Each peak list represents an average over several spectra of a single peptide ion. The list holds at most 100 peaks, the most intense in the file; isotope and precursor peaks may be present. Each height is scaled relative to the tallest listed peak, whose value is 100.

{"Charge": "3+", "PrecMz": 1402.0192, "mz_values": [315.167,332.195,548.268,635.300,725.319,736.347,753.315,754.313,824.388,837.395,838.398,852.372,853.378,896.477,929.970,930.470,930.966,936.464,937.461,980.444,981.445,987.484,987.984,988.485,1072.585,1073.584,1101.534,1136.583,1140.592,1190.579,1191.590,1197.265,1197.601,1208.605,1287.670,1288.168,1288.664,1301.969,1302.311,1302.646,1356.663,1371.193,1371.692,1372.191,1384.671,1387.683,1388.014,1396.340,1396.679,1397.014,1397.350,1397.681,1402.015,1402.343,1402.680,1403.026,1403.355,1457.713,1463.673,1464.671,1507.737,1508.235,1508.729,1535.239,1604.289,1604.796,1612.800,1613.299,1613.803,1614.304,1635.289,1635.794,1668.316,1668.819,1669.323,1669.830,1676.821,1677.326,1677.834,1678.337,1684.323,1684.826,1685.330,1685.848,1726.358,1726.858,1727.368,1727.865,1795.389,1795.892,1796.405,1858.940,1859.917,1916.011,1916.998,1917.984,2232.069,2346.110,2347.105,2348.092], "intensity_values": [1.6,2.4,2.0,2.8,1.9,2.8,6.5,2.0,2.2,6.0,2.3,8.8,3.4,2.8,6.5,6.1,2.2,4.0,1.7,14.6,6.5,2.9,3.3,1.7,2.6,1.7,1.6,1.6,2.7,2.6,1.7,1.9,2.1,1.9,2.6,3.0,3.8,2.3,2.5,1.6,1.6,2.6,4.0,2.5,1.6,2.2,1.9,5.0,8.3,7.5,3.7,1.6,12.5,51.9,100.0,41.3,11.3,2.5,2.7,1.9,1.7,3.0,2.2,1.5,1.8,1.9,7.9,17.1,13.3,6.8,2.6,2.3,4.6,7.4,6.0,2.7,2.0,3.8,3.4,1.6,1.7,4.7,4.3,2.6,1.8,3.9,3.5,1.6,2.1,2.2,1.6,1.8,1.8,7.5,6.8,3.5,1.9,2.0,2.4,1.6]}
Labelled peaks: y3 (332.20) | y5 (548.27) | y6 (635.30) | y7 (736.35) | y8 (837.40) | y9 (936.46) | y11 (1136.58) | y13 (1356.66) | y17 (1858.94) | y17 2+ (929.97) | y18 2+ (987.48) | y20 2+ (1101.53) | y25 2+ (1371.19) | y28 2+ (1507.74) | y30 2+ (1612.80) | y31 2+ (1676.82) | y32 2+ (1726.36) | b8 (753.32) | b9 (852.37) | b10 (980.44) | b12 (1190.58) | b15 (1463.67) | b23 (2346.11) | b32 2+ (1684.32) | y3-NH3 (315.17) | y30-NH3 2+ (1604.29) | y31-NH3 2+ (1668.32) | a8 (725.32) | a9 (824.39) | precursor-NH3 3+ (1396.34) | precursor 3+ (1402.02) | b8 iso1 (754.31) | y8 iso1 (838.40) | b9 iso1 (853.38) | y17 2+ iso1 (930.47) | y17 2+ iso2 (930.97) | y9 iso1 (937.46) | b10 iso1 (981.45) | y18 2+ iso1 (987.98) | y18 2+ iso2 (988.49) | b12 iso1 (1191.59) | y25 2+ iso1 (1371.69) | y25 2+ iso2 (1372.19) | precursor-NH3 3+ iso1 (1396.68) | precursor-NH3 3+ iso2 (1397.01) | precursor-NH3 3+ iso3 (1397.35) | precursor 3+ iso1 (1402.34) | precursor 3+ iso2 (1402.68) | precursor 3+ iso3 (1403.03) | b15 iso1 (1464.67) | y28 2+ iso1 (1508.24) | y28 2+ iso2 (1508.73) | y30-NH3 2+ iso1 (1604.80) | y30 2+ iso1 (1613.30) | y30 2+ iso2 (1613.80) | y30 2+ iso3 (1614.30) | y31-NH3 2+ iso1 (1668.82) | y31-NH3 2+ iso2 (1669.32) | y31-NH3 2+ iso3 (1669.83) | y31 2+ iso1 (1677.33) | y31 2+ iso2 (1677.83) | y31 2+ iso3 (1678.34) | b32 2+ iso1 (1684.83) | b32 2+ iso2 (1685.33) | b32 2+ iso3 (1685.85) | y32 2+ iso1 (1726.86) | y32 2+ iso2 (1727.37) | y32 2+ iso3 (1727.87) | y17 iso1 (1859.92) | b23 iso1 (2347.11) | b23 iso2 (2348.09)
Suggested sequence: TAEGGAEHVQPITGDNIVNVLDDFRQAGYTVVTTSSEQGK [very high]
Molecular formula: C179H283N51O66; Share of listed intensity explained: 85%; Bond coverage: 16 of 39; Species: Escherichia coli

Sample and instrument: The biological material was derived from Escherichia coli. Fragmented by HCD.